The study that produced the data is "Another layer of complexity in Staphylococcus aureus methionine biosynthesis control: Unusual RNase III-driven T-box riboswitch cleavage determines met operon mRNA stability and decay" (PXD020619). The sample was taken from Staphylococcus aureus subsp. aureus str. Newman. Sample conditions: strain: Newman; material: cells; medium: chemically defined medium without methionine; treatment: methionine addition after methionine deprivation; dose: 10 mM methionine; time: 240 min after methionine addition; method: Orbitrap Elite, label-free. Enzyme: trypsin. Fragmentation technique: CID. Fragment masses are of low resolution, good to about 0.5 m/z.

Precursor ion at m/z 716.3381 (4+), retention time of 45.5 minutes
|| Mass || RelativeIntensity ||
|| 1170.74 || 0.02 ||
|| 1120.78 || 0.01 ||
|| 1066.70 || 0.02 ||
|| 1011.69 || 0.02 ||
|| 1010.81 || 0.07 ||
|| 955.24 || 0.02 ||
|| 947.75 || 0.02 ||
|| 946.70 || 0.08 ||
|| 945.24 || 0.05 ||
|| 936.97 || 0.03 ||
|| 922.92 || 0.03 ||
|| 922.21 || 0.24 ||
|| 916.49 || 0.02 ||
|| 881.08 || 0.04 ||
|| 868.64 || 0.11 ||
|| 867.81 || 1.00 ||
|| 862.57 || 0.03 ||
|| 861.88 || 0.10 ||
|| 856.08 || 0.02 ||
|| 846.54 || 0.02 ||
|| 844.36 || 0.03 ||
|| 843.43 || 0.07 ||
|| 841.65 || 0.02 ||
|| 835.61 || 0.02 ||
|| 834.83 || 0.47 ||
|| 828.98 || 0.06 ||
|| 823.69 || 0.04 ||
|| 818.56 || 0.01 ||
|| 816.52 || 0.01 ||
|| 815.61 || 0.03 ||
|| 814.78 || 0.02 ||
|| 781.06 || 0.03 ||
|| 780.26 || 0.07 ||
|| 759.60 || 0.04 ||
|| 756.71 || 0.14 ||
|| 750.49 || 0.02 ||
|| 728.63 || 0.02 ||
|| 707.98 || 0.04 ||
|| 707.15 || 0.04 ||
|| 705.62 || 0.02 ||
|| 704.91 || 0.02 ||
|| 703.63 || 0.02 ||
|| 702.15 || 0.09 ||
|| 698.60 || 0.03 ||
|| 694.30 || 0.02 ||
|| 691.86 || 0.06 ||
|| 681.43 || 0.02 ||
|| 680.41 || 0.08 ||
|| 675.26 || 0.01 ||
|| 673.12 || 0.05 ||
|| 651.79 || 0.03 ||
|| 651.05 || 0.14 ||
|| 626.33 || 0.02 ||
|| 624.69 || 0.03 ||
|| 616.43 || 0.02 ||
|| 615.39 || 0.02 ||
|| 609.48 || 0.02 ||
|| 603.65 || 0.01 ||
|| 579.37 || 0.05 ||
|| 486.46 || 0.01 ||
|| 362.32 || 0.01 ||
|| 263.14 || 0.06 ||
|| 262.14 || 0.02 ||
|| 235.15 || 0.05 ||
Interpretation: VYVYAHLKQDQDTTNDKYTGMESR (99%)
Modified residues: none
Molecular formula: C123H188N34O43S
Matched intensity: 62%
Bonds covered: 12 of 23
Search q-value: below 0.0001
Species: Staphylococcus aureus
Order not fixed by the main ion series: Y4-A5, H6-K8, T13-K17, G20-R24
Explained peaks:
mz,ion
867.81,y22(3+) or b22(3+)
834.83,y21(3+)
922.21,y23(3+)
756.71,y19(3+)
702.15,y12(2+)
680.41,y6
843.43,y7
1010.81,b17(2+)
263.14,b2
945.24,y16(2+)
579.37,y5
235.15,a2
881.08,y15(2+)
759.60,y13(2+)
844.36,y7 M+1
609.48,b10(2+)
681.43,y6 M+1